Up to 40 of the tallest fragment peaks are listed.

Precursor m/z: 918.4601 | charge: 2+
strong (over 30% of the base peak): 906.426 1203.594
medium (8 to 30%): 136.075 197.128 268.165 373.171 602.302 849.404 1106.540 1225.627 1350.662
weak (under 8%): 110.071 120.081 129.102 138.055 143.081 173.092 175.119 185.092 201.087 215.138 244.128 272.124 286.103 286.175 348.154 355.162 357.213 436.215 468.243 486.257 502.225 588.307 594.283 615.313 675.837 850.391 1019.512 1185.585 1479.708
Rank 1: LTAAEFPSLGPSASASSSR [almost certain]
Formula: C78H126N22O29; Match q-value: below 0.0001; Precursor neutral mass: 1834.906 Da
Annotated peaks:
- 175.12: y1 +R
- 436.22: y4 +SSS
- 594.28: y6 +SA
- 849.40: y9 +PSA
- 906.43: y10 +G
- 1019.51: y11 +L
- 1106.54: y12 +S
- 1203.59: y13 +P
- 602.30: y13++
- 1350.66: y14 +F
- 675.84: y14++
- 1479.71: y15 +E
- 215.14: b2 +LT
- 286.18: b3 +A
- 357.21: b4 +A
- 486.26: b5 +E
- 1185.59: y13-H2O
- 197.13: b2-H2O
- 268.17: b3-H2O
- 468.24: b5-H2O
- 615.31: b6-H2O
- 143.08: internal AA
- 173.09: internal TA
- 185.09: internal PS
- 201.09: internal AE
- 244.13: internal TAA
- 272.12: internal AAE
- 348.15: internal AEF
- 373.17: internal TAAE
- 120.08: imm F

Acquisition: Sample from Drosophila melanogaster. The proteins had been digested by trypsin. The instrument in this experiment was Q Exactive; ions were fragmented by HCD.